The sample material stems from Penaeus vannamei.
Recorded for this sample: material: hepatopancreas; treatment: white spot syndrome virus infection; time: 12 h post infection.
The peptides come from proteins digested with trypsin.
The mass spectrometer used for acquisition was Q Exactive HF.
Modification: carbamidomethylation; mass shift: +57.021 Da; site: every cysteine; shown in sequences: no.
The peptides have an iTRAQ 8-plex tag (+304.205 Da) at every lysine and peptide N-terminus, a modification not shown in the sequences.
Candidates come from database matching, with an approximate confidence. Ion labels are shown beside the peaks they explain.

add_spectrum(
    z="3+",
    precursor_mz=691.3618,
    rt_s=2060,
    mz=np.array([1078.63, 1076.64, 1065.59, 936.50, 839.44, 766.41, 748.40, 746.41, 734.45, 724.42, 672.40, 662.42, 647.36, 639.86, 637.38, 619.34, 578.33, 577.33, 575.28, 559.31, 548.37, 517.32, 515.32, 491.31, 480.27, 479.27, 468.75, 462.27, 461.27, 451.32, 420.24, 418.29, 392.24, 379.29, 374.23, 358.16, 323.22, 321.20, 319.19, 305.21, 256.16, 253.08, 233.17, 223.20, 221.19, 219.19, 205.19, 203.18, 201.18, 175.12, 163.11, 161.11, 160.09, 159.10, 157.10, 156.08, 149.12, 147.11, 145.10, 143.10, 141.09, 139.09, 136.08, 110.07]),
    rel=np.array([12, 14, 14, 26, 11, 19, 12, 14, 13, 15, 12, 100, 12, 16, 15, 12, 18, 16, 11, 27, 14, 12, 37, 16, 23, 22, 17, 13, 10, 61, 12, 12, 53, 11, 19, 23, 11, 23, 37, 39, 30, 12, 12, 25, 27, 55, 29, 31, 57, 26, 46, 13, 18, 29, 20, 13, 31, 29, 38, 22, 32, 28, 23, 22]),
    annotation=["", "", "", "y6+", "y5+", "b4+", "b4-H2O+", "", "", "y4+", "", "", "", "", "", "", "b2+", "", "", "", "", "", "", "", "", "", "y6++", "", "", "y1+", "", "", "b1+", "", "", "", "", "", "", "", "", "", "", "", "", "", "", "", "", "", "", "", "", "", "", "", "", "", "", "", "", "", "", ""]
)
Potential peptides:
1. SWSTLQEPDGSEK: 0.99
Modified residues: only the fixed ones
Calculated mass: 2071.0683 Da
Intensity explained: 15%
Bonds covered: 7 of 12
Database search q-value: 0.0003
Protein match: Putative hemocytin (C7M84_019118, A0A3R7P7D5)
Observed mass: 2071.064 Da